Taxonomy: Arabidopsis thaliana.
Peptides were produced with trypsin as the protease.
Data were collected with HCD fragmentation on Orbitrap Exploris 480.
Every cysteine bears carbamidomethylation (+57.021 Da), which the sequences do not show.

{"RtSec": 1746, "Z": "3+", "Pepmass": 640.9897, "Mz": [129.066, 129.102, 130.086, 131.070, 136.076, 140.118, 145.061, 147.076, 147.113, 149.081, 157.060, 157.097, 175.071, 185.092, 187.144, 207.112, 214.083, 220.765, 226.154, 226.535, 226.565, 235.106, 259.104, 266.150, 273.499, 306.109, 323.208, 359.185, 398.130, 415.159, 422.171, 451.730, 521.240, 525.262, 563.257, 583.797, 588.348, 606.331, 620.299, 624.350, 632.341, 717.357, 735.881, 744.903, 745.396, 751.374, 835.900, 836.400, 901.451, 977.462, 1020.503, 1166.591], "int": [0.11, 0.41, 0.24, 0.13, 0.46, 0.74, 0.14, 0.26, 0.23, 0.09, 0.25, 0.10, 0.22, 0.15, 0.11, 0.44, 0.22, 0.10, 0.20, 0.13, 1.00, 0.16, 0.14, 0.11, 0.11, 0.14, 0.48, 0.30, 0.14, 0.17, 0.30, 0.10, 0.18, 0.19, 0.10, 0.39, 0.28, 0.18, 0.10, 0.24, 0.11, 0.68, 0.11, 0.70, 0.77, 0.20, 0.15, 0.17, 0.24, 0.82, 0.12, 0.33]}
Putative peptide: SSGSNPPKPPAPSPVVCDK - 99%
Matched intensity: 46% | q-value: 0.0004 | Neutral mass: 1919.947 Da
Ion assignments: y1-H2O at 129.102 | y1-NH3 at 130.086 | a2 at 147.076 | y1 at 147.113 | b2-H2O at 157.060 | b2 at 175.071 | b3-H2O at 214.083 | int(GSN) at 259.104 | int(PPA) at 266.150 | int(PPK) at 323.208 | y6^2 at 359.185 | b5-H2O at 415.159 | y3 at 422.171 | y4 at 521.240 | y11^2 at 583.797 | int(PPKPPA) at 588.348 | y5 at 620.299 | y6 at 717.357 | y14-H2O^2 at 735.881 | y14^2 at 744.903 | y8 at 901.451 | b11 at 1020.503 | y11 at 1166.591